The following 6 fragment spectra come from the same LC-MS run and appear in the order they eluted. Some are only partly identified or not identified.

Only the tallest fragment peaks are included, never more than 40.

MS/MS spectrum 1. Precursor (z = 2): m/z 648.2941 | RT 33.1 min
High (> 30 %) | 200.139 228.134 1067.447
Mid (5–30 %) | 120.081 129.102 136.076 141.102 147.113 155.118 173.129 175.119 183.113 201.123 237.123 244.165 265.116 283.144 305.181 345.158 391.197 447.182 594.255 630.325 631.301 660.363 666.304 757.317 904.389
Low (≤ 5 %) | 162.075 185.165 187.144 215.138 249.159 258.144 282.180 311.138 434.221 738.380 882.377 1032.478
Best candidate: NIYFYC(cam)ESAK selected as M+1
Certainty: 0.99
Assignments:
- 120.081: immonium F
- 129.102: y1-H2O
- 136.076: immonium Y
- 147.113: y1
- 200.139: a2
- 201.123: y2-NH3
- 228.134: b2
- 283.144: internal-YF-CO
- 305.181: y3
- 311.138: internal-YF
- 391.197: b3
- 434.221: y4
- 594.255: y5
- 757.317: y6
- 904.389: y7
- 1067.447: y8

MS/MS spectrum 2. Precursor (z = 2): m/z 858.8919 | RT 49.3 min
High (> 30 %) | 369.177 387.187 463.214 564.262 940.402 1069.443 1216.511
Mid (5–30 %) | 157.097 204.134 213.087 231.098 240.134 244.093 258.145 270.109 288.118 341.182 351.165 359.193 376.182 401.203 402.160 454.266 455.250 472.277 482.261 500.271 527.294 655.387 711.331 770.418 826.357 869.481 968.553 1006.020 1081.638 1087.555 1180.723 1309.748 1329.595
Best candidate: VGTEIFENDFTSGDGK selected as M+1
Certainty: 0.99
Assignments:
- 157.097: b2
- 204.134: y2
- 213.087: internal-TE-H2O
- 231.098: internal-TE
- 240.134: b3-H2O
- 244.093: internal-EN
- 258.145: b3
- 270.109: internal-GTE-H2O
- 288.118: internal-GTE
- 359.193: a4
- 369.177: b4-H2O
- 376.182: y4
- 387.187: b4
- 401.203: internal-GTEI
- 463.214: y5
- 472.277: a5
- 482.261: b5-H2O
- 500.271: b5
- 564.262: y6
- 711.331: y7
- 826.357: y8
- 940.402: y9
- 1069.443: y10
- 1216.511: y11
- 1329.595: y12

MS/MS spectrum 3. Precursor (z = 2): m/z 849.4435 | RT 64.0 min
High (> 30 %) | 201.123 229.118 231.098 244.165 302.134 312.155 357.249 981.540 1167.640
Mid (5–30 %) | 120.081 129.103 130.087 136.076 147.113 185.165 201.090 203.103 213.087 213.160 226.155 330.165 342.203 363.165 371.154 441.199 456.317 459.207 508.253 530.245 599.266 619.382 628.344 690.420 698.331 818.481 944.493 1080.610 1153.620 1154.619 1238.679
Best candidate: DITEASVYQAYVLPK selected as M+1
Certainty: 0.99
Assignments:
- 129.103: y1-H2O
- 130.087: y1-NH3
- 136.076: immonium Y
- 147.113: y1
- 185.165: internal-VL-CO
- 201.123: a2
- 203.103: internal-TE-CO
- 213.087: internal-TE-H2O
- 213.160: internal-VL
- 226.155: y2-H2O
- 229.118: b2
- 231.098: internal-TE
- 244.165: y2
- 302.134: internal-TEA
- 312.155: b3-H2O
- 330.165: b3
- 357.249: y3
- 363.165: internal-YQA
- 441.199: b4-H2O
- 456.317: y4
- 459.207: b4
- 530.245: b5
- 599.266: b6-H2O
- 619.382: y5
- 690.420: y6
- 698.331: b7-H2O
- 818.481: y7
- 981.540: y8
- 1080.610: y9
- 1167.640: y10
- 1238.679: y11

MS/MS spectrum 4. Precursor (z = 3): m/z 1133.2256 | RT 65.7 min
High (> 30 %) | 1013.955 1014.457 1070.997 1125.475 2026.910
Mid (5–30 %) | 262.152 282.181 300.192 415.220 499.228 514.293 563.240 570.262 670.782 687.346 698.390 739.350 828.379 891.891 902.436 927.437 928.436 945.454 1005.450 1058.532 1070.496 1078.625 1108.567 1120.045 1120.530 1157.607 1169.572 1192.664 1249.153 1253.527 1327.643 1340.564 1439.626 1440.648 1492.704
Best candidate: IVSLSNESDIVVIPFGGGTAVSGAPEC(cam)PHNESR selected as M+2
Certainty: 0.90
Assignments:
- 262.152: y2
- 282.181: b3-H2O
- 300.192: b3
- 415.220: internal-SDIV
- 563.240: y9++
- 670.782: y12++
- 739.350: y6
- 891.891: y18++
- 927.437: b9-H2O
- 928.436: b9-NH3
- 945.454: b9
- 1005.450: y20-NH3++
- 1013.955: y20++
- 1014.457: y20++ 13C
- 1058.532: b10
- 1070.496: y21++
- 1070.997: y21++ 13C
- 1120.045: y22++
- 1125.475: y9
- 1157.607: b11
- 1169.572: y23++
- 1253.527: y11
- 1340.564: y12
- 1439.626: y13
- 2026.910: y20

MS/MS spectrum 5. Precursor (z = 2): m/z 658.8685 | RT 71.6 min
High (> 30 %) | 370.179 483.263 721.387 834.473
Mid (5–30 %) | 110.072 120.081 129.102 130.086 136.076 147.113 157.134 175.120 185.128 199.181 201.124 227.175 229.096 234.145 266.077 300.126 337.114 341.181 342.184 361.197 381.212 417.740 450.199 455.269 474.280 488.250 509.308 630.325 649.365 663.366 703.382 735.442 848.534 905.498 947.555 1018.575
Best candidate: C(pyrocam)IIILPDKFSK
Certainty: 0.70
Assignments:
- 120.081: immonium F
- 129.102: y1-H2O
- 130.086: y1-NH3
- 147.113: y1
- 199.181: internal-II-CO
- 227.175: internal-II
- 234.145: y2
- 341.181: internal-PDK
- 342.184: a3
- 361.197: y6++
- 370.179: b3
- 381.212: y3
- 417.740: y7++
- 455.269: a4
- 474.280: y8++
- 483.263: b4
- 488.250: internal-PDKF
- 509.308: y4
- 703.382: y6-H2O
- 721.387: y6
- 834.473: y7
- 947.555: y8

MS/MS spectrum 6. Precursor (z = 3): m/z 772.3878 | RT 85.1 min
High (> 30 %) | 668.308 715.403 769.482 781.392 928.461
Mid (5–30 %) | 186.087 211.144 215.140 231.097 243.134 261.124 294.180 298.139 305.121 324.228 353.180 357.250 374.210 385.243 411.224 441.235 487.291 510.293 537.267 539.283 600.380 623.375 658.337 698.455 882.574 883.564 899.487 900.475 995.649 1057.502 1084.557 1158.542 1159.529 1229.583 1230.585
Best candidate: YPLIIDPSGQATEFIMNEFK selected as M+2
Certainty: 0.98
Assignments:
- 186.087: internal-GQ
- 211.144: internal-PL
- 231.097: internal-TE
- 261.124: b2
- 294.180: y2
- 324.228: internal-PLI
- 374.210: b3
- 487.291: b4
- 537.267: y4
- 600.380: b5
- 668.308: y5
- 715.403: b6
- 781.392: y6
- 899.487: b8
- 928.461: y7
- 1057.502: y8
- 1084.557: b10
- 1158.542: y9
- 1229.583: y10
- 1230.585: y10 13C

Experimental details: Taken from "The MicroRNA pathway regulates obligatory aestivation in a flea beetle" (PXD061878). Sample species: Psylliodes chrysocephalus. Sample conditions: material: whole body, adult females (pool of 4). enzyme=trypsin. The fragmentation method was HCD, and the measurements were made on Q Exactive.